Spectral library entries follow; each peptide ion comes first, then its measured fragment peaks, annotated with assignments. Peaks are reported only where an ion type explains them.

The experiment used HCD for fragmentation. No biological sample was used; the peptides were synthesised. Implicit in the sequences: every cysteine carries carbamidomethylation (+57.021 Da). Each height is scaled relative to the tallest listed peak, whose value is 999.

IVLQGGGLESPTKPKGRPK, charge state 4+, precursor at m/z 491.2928
129.102 306 y1-H2O
143.118 57 int GL-CO
147.113 31 y1
157.097 37 int SP-CO
171.113 69 int GL
185.092 34 int SP
185.165 454 a2
199.107 48 int PT
212.139 40 int TK-H2O
213.160 207 b2
226.155 45 y2-H2O
230.150 80 int TK
242.150 112 int LQ
244.165 43 y2
285.155 59 int GGGL
327.203 164 int PTK
336.882 77 y9 3+
341.721 70 y6 2+
405.769 75 y7 2+
439.278 70 y4-H2O
456.294 67 y8 2+
457.290 95 y4
504.819 370 y9 2+
539.331 32 y10-H2O 2+
539.821 57 y10-NH3 2+
548.336 404 y10 2+
585.385 56 y5
603.851 165 y11-H2O 2+
612.856 230 y11 2+
625.368 58 b7
665.411 70 y6-NH3
669.400 31 y12 2+
682.436 999 y6
697.907 41 y13 2+
726.421 53 y14 2+
745.923 68 y15-H2O 2+
754.931 340 y15 2+
810.449 82 y16-NH3 2+
818.956 32 y16 2+
911.577 67 y8
1008.631 131 y9
1095.659 63 y10
1224.711 32 y11
Posterior probability: 99%

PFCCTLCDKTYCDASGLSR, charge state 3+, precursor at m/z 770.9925
120.081 301 imm F
133.043 248 imm C(cam)
136.076 286 imm Y
175.119 234 y1
217.134 999 a2
244.130 89 int DK
245.128 449 b2
262.152 127 y2
276.066 105 int CD
308.107 121 int FC
321.069 165 int CC
375.168 90 int CTL
404.104 108 int CCT-H2O
404.160 170 int CDK
405.159 293 b3
422.115 125 int CCT
432.260 141 y4
519.289 191 y5
535.202 82 int CCTL
590.326 610 y6
629.297 79 y11 2+
648.228 104 b5-H2O
705.351 386 y7
766.820 215 y13 2+
823.368 161 y14 2+
864.892 87 y15-H2O 2+
865.380 707 y8
873.896 148 y15 2+
953.920 208 y16 2+
1024.917 87 y17-H2O 2+
1028.447 689 y9
1033.918 374 y17 2+
1107.468 159 y18 2+
1111.485 76 y10-H2O
1112.496 84 y10-H2O isotope
1129.492 668 y10
1257.578 236 y11
1372.608 181 y12
1532.643 208 y13
Posterior probability: 99%

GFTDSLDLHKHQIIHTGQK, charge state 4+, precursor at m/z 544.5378
110.071 346 imm H
120.081 999 imm F
129.102 366 y1-H2O
130.086 111 y1-NH3
147.113 130 y1
159.077 36 int TG
173.129 111 int SL-CO
175.071 36 int DS-CO
177.102 832 a2
189.087 108 int TD-CO
199.071 43 int TD-H2O
201.123 57 int SL
203.066 37 int DS
205.097 132 b2
217.082 182 int TD
239.114 50 int HT
251.150 103 int LH
266.125 36 int HQ
266.162 92 y7 3+
286.104 57 int TDS-H2O
304.114 58 int TDS
316.149 61 int DSL
332.193 78 y3
424.196 36 int HTGQ
433.240 188 y4
494.273 38 int DLHK
531.297 89 y9 2+
552.290 55 y5-H2O
570.300 190 y5
585.664 41 y15 3+
595.341 37 y10 2+
663.872 94 y11 2+
683.382 129 y6
720.417 87 y12 2+
769.420 54 y13-NH3 2+
777.932 108 y13 2+
778.435 113 y13 2+ isotope
796.471 76 y7
834.470 49 y14 2+
877.986 70 y15 2+
907.502 43 y8-NH3
924.530 53 y8
1061.582 117 y9
1189.687 38 y10
Posterior probability: 99%

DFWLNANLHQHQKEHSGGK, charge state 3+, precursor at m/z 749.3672
102.055 54 imm E
110.071 211 imm H
120.080 184 imm F
129.102 369 y1-H2O
130.087 69 y1-NH3
147.112 195 y1
159.092 999 imm W
235.108 449 a2
263.103 101 b2
266.124 68 int HQ
348.188 160 y4
449.181 127 b3
485.243 137 y5
614.289 75 y6
636.812 125 y11 2+
742.392 64 y7
777.383 60 y14-NH3 2+
785.884 216 y14 2+
833.906 62 y15-H2O 2+
834.409 208 y15-NH3 2+
842.916 500 y15 2+
870.453 72 y8
881.431 55 b14 2+
890.445 126 y16-H2O 2+
899.458 515 y16 2+
983.992 73 y17-NH3 2+
1007.499 127 y9
1118.544 62 y10-NH3
1135.560 99 y10
1272.603 89 y11
Posterior probability: 99%

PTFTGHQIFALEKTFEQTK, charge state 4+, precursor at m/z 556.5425
110.071 395 imm H
120.081 919 imm F
129.102 999 y1-H2O
130.086 180 y1-NH3
147.113 225 y1
171.113 314 a2
181.096 88 b2-H2O
185.128 67 int AL
191.118 103 int FA-CO
199.108 146 b2
219.113 80 int FA
221.128 454 int TF-CO
248.161 184 y2
249.123 159 int TF
266.124 67 int HQ
296.134 80 int TGH
332.197 97 int IFA
358.209 102 y3-H2O
359.191 168 y3-NH3
376.222 105 y3
385.185 285 b7 2+
424.194 103 int TGHQ
441.241 81 y7 2+
441.727 160 b8 2+
487.250 105 y4-H2O
505.263 202 y4
515.260 83 b9 2+
562.296 93 y9 2+
598.322 74 b11-H2O 2+
613.306 79 a6
641.300 132 b6
652.331 320 y5
671.353 69 y11 2+
735.368 97 y6-H2O
753.378 488 y6
769.357 103 b7
881.474 228 y7
1010.514 131 y8
Posterior probability: 99%

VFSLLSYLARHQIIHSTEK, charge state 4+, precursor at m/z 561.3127
110.072 113 imm H
120.081 814 imm F
129.102 260 y1-H2O
136.076 140 imm Y
147.113 155 y1
173.129 407 int SL-CO
199.180 97 int LL-CO
201.123 320 int SL
207.112 66 int FS-CO
219.149 613 a2
227.175 55 int LL
235.108 91 int FS
247.144 222 b2
464.232 108 y4
599.328 215 y15 3+
601.290 127 y5
624.842 59 y10 2+
637.026 61 y16 3+
660.365 264 y11 2+
666.036 198 y17 3+
696.374 57 y6-H2O
708.395 134 b12 2+
714.373 136 y6
715.061 82 y18 3+
716.903 247 y12 2+
798.436 366 y13 2+
832.945 86 y14-H2O 2+
833.444 106 y14-NH3 2+
841.952 999 y14 2+
889.488 79 y15-H2O 2+
898.495 685 y15 2+
955.032 71 y16 2+
998.558 56 y17 2+
Posterior probability: 99%